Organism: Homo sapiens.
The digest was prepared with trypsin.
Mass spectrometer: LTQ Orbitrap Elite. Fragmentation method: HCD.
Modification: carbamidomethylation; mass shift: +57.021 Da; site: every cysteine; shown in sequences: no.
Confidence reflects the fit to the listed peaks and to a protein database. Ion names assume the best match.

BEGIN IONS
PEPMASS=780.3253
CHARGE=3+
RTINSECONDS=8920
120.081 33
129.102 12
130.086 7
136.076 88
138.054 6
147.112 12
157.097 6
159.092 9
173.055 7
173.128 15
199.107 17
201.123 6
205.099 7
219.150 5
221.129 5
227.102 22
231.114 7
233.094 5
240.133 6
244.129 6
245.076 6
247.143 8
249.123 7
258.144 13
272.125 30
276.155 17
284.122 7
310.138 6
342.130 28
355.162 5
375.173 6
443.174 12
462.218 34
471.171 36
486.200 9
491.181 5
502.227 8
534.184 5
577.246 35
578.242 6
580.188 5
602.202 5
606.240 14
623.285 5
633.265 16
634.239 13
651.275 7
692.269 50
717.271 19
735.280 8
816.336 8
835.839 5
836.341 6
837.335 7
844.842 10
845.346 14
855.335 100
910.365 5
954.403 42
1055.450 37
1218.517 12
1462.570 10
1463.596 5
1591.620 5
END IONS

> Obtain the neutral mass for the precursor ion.
2337.954 Da = 3 × (m/z − 1.00728).

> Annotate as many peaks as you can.
147.112 y1 | 276.155 y2 | 462.218 y4 | 577.246 y5 | 692.269 y6 | 855.335 y7 | 954.403 y8 | 1055.450 y9 | 1218.517 y10 | 1462.570 y12 | 1591.620 y13 | 844.842 y14²⁺ | 910.365 y15²⁺ | 173.055 b2 | 272.125 b3 | 651.275 b6 | 129.102 y1-H2O | 130.086 y1-NH3 | 258.144 y2-H2O | 837.335 y7-H2O | 835.839 y14-H2O²⁺ | 502.227 b5-H2O | 633.265 b6-H2O | 244.129 a3 | 623.285 a6 | 173.128 internal TV-CO | 199.107 internal PE-CO | 201.123 internal TV | 205.099 internal TM-CO | 219.150 internal VF-CO | 221.129 internal FT-CO | 227.102 internal PE | 231.114 internal FT-H2O | 233.094 internal TM | 245.076 internal ED | 247.143 internal VF | 249.123 internal FT | 342.130 internal PED | 471.171 internal PEDE | 735.280 internal PEDEYT | 120.081 imm F | 136.076 imm Y | 836.341 y14-H2O²⁺ 13C | 845.346 y14²⁺ 13C

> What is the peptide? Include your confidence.
GDVFTMPEDEYTVYDDGEEK - very strong

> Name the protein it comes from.
Vitronectin (VTN, P04004), residues 65 to 84.

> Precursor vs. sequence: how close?
Calculated m/z 780.3230 implies an error of +3.0 ppm.

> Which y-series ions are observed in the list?
y1, y2, y4, y5, y6, y7, y8, y9, y10, y12, y13, y14 and y15.

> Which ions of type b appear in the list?
b2, b3 and b6.